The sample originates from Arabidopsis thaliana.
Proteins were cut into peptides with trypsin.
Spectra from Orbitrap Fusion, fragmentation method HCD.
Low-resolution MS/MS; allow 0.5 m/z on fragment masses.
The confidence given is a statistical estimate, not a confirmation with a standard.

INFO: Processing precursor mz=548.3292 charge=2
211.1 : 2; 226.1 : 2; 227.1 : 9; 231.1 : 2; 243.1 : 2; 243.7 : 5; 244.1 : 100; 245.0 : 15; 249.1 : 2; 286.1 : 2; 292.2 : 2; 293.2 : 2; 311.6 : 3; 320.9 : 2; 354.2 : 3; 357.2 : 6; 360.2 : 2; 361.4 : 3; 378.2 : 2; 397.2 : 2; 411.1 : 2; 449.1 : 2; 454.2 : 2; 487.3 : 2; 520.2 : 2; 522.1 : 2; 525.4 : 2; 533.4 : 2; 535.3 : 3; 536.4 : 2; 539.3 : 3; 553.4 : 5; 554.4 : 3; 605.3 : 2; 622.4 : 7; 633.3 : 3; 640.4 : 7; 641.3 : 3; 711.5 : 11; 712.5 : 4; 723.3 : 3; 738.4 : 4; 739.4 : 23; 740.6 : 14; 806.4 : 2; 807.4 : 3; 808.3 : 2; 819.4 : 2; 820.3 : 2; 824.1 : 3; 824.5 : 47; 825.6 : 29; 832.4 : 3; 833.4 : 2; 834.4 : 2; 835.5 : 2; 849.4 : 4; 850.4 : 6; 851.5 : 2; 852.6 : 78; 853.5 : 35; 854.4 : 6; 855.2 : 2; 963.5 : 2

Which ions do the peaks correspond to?
357.2 -> y3 +LPQ | 852.6 -> y8 | 553.4 -> b5 | 640.4 -> b6 +S | 739.4 -> b7 +V | 738.4 -> y7-NH3 | 535.3 -> b5-H2O | 622.4 -> b6-H2O | 711.5 -> a7 | 824.5 -> a8 | 227.1 -> b2-NH3 or y2-NH3 | 244.1 -> y2 or b2 | 539.3 -> parent-H2O²⁺ | 641.3 -> b6 M+1 | 740.6 -> b7 M+1 | 853.5 -> y8 M+1

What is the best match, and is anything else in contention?
#1 RSPLVSVLPQ	high